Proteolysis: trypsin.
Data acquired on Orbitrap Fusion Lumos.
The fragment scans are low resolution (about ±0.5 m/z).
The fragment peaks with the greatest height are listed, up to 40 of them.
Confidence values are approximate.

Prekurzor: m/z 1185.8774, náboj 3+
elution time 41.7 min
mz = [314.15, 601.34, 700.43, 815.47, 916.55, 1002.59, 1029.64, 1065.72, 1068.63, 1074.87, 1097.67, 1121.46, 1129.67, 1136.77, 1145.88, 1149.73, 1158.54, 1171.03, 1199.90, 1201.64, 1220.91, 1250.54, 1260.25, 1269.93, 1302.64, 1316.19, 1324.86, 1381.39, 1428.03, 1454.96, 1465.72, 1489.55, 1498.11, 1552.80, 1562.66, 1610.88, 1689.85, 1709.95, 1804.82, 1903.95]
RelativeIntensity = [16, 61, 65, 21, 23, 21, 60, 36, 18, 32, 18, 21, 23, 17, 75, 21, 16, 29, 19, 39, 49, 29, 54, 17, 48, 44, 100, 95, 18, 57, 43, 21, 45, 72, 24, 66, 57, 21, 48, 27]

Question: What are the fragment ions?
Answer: 601.34 is y5+, 700.43 is y6+, 815.47 is y7+, 916.55 is y8+, 1029.64 is y9+, 1201.64 is y11+, 1302.64 is y12+, 1465.72 is y13+, 1552.80 is y14+, 1689.85 is y15+, 1804.82 is y16+, 1903.95 is y17+, 1145.88 is y21++, 1260.25 is y23++, 1324.86 is y24++, 1381.39 is y25++, 1454.96 is y26++, 1498.11 is y27++, 1562.66 is y28++, 1074.87 is y29+++, 1068.63 is y29-H2O+++, 1489.55 is y27-H2O++ or y27-NH3++

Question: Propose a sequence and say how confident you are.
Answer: GNYPESFIEEVC[Carbamidomethyl]GAVVDHSYTGDLTDVPLESR [99%]

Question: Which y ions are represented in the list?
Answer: y5, y6, y7, y8, y9, y11, y12, y13, y14, y15, y16, y17, y21, y23, y24, y25, y26, y27, y28 and y29.